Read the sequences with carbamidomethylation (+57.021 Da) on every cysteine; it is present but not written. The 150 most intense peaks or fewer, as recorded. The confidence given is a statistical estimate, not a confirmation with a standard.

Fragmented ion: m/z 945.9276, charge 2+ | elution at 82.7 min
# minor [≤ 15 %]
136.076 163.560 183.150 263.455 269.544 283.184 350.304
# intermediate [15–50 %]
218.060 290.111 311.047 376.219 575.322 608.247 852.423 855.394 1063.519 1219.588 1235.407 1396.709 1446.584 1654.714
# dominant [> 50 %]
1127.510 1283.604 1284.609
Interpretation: GCYNLGVM[Oxidation]QYNAQGTAK (confidence 90%)
Modified residues: oxidation on M8
Calculated mass: 1889.8400 Da
Precursor mass error: +0.3 ppm
Cleavages seen: 7 of 16
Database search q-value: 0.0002
Protein match: Beta-lactamase HcpA (hcpA, O25001)
Protein's organism: Helicobacter pylori
Order not fixed by the main ion series: G1-C2, Y3-N4, G6-V7, M8-Q9, Y10-N11, A12-Q13, G14-K17
Fragment matches:
* 136.076 = immonium Y
* 218.060 = b2
* 376.219 = y4
* 575.322 = y6
* 608.247 = b5
* 852.423 = y8
* 1063.519 = y10-CH4SO
* 1127.510 = y10
* 1283.604 = y12
* 1284.609 = y12 iso1
* 1396.709 = y13

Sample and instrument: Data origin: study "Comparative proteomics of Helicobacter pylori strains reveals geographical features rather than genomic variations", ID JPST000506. The sample: organism: Helicobacter pylori. Proteolytic enzyme: trypsin.